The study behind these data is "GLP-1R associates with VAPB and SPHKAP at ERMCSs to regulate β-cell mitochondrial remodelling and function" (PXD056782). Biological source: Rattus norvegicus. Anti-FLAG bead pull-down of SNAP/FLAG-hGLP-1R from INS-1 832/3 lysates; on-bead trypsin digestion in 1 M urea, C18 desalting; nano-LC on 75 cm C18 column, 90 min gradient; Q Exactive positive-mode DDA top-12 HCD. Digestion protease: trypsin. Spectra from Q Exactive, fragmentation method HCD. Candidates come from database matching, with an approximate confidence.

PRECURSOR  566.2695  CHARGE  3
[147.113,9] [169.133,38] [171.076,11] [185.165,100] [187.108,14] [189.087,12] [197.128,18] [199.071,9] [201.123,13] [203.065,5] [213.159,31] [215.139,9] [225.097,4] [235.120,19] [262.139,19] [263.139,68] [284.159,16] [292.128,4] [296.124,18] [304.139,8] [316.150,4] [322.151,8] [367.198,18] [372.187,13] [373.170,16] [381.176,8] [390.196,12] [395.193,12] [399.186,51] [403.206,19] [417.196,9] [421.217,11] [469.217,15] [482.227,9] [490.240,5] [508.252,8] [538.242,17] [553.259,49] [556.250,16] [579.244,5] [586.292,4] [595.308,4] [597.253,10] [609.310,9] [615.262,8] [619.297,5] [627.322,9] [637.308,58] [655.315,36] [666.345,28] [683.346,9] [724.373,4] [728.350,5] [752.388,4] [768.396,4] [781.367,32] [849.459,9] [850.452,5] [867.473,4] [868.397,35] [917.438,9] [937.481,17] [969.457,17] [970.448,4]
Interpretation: ESPVSDLTSDLYQDK - 99%
PTMs: none
Chemical formula: C72H113N17O30
Calculated mass: 1695.7839 Da
Intensity explained: 37%
Bond coverage: 9 of 14
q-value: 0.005
Protein match: Microtubule-associated protein 1B (Map1b, P15205)
Protein positions: 1435-1449
Species: Rattus norvegicus
Ion assignments: 399.19 int. PVSD, 553.26 y4, 868.40 y7, 781.37 y6, 666.35 y5, 262.14 y2, 296.12 b3-H2O, 969.46 y8, 373.17 y3-NH3, 284.16 int. SPV, 372.19 y3-H2O, 390.20 y3, 395.19 b4-H2O, 189.09 a2, 597.25 b6-H2O, 147.11 y1, 199.07 b2-H2O, 417.20 int. SDLT, 482.23 b5-H2O, 615.26 b6, 728.35 b7, 316.15 int. SDL